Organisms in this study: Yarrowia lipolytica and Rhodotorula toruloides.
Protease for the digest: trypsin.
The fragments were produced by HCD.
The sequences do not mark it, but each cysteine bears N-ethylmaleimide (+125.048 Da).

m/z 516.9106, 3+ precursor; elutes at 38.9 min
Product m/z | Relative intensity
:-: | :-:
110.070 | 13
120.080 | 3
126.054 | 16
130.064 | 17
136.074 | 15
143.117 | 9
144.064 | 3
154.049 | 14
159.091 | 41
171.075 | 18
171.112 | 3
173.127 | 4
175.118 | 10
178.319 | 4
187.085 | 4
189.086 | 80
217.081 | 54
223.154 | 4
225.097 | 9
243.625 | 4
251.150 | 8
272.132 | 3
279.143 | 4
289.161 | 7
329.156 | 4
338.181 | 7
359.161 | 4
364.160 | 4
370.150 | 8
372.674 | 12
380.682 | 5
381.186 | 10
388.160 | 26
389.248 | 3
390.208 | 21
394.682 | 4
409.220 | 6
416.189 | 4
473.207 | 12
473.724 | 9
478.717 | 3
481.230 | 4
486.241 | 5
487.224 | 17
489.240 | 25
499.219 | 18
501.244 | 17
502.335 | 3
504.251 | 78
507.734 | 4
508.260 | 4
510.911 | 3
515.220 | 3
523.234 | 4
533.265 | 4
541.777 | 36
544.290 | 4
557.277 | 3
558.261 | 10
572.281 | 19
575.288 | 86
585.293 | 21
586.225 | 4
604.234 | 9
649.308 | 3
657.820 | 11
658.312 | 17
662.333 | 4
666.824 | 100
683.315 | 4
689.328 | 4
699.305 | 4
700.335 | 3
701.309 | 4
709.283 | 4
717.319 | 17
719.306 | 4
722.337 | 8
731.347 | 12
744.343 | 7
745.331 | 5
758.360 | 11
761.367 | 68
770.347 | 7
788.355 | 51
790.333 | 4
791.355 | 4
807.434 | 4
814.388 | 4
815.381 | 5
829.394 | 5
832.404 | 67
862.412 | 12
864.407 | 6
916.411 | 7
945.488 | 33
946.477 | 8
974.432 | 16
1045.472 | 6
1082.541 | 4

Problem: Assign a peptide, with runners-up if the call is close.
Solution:
1) SEYSHLAWANTNR 99%

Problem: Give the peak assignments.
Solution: 110.07: immonium H, 136.07: immonium Y, 159.09: immonium W, 175.12: y1, 189.09: a2, 217.08: b2, 223.15: internal-HL-CO, 225.10: internal-SH, 243.63: y4-H2O^2+, 251.15: internal-HL, 272.13: y2-NH3, 279.14: y5-H2O^2+, 289.16: y2, 338.18: internal-SHL, 359.16: b6^2+, 370.15: internal-YSH-H2O, 372.67: y6-NH3^2+, 381.19: y6^2+, 388.16: internal-YSH, 390.21: y3, 394.68: b7^2+, 409.22: internal-SHLA, 478.72: b8-H2O^2+, 486.24: y4-H2O, 487.22: y4-NH3, 501.24: internal-YSHL, 504.25: y4, 510.91: prec-H2O^3+, 523.23: b9^2+, 533.27: y9-NH3^2+, 541.78: y9^2+, 557.28: y5-H2O, 558.26: y5-NH3, 575.29: y5, 585.29: y10^2+, 586.23: b5-H2O, 604.23: b5, 657.82: y11-H2O^2+, 658.31: y11-NH3^2+, 666.82: y11^2+, 689.33: a6, 699.31: b6-H2O, 717.32: b6, 722.34: y12-H2O^2+, 731.35: y12^2+, 744.34: y6-NH3, 761.37: y6, 770.35: b7-H2O, 788.36: b7, 814.39: y7-H2O, 815.38: y7-NH3, 832.40: y7, 945.49: y8, 974.43: b8, 1045.47: b9, 1082.54: y9